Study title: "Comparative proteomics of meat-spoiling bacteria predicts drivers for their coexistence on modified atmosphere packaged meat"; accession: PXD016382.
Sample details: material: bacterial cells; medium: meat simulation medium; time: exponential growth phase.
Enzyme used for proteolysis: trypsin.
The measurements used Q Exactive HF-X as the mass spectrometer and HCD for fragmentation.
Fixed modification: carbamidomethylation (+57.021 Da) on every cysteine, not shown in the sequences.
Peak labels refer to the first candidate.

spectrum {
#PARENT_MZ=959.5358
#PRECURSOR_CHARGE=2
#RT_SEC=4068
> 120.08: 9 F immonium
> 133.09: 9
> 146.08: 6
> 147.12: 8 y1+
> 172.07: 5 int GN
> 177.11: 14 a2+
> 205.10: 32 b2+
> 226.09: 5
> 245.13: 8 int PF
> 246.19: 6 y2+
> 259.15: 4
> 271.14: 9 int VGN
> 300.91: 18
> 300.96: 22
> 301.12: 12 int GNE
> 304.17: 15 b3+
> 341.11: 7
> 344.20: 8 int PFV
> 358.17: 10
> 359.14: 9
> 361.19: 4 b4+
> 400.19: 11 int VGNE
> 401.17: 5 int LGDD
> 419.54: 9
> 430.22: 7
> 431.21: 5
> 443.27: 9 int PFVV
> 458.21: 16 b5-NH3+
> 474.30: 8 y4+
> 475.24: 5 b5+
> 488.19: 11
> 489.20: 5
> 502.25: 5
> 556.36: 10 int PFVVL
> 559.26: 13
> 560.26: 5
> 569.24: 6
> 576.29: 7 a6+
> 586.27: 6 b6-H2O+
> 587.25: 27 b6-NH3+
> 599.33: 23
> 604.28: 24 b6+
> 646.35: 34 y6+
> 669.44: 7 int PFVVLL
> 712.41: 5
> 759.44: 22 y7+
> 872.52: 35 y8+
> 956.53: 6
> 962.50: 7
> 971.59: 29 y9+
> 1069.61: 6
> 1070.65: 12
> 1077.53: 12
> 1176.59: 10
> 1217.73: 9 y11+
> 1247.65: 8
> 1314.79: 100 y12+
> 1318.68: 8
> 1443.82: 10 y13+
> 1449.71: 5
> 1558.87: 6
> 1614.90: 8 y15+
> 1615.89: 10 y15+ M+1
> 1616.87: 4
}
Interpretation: GFVGNEPFVVLLGDDIVK
Est. probability: 0.99
Close rivals: none
Elemental formula: C90H140N20O26
Theoretical neutral mass: 1917.0248 Da
Error: +16.8 ppm
Bond coverage: 13 of 17
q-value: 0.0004